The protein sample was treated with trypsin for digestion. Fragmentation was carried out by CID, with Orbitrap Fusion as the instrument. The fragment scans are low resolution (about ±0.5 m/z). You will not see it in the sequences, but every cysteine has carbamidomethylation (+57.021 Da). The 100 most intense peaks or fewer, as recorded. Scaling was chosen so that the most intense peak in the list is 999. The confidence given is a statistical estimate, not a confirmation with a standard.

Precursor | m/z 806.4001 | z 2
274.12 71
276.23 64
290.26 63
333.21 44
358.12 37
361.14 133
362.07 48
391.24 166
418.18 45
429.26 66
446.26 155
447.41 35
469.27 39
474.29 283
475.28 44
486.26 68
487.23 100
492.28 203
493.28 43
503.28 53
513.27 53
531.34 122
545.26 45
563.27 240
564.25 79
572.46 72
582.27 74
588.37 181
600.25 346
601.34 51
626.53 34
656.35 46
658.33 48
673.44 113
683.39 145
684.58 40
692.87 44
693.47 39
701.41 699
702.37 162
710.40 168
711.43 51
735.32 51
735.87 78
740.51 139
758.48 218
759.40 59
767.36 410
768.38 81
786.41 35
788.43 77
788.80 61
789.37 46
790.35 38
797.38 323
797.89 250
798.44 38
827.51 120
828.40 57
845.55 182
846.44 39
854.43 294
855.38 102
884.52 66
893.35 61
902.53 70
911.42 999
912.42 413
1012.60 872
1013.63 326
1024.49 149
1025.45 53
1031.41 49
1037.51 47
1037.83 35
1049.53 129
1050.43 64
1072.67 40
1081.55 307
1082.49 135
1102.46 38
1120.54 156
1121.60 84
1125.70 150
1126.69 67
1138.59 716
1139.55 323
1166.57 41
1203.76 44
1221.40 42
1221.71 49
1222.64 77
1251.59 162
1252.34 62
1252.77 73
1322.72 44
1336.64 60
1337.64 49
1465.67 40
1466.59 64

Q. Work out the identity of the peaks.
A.
ion	m/z
y2	276.23
b3	290.26
a4	333.21
b4	361.14
y3	391.24
a5	446.26
b5	474.29
y4	492.28
y4+i	493.28
a6	503.28
b6-18	513.27
b6	531.34
y5-18	545.26
y5	563.27
y5+i	564.25
b7	588.37
a8	673.44
b8-18	683.39
b8-18+i	684.58
b8	701.41
b8+i	702.37
y6	710.40
y6+i	711.43
b9-18	740.51
b9	758.48
b9+i	759.40
y7	767.36
y7+i	768.38
prec-18(2+)	797.38
b10-18	827.51
b10-18+i	828.40
b10	845.55
b10+i	846.44
y8	854.43
y8+i	855.38
b11-18	884.52
y9-18	893.35
b11	902.53
y9	911.42
y9+i	912.42
y10	1024.49
y10+i	1025.45
b12	1049.53
b12+i	1050.43
y11	1081.55
y11+i	1082.49
b13 or y12-18	1120.54
y12	1138.59
y12+i	1139.55
b14	1221.71
y13	1251.59
y14	1322.72
b15	1336.64
b15+i	1337.64
b16	1465.67

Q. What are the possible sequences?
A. AAFALGGLGSGFATDEK, secure

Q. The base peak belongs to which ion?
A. At m/z 911.42: y9, corresponding to the last 9 residues (GSGFATDEK), charge 1+.

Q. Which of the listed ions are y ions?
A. y2, y3, y4, y5, y6, y7, y8, y9, y10, y11, y12, y13 and y14.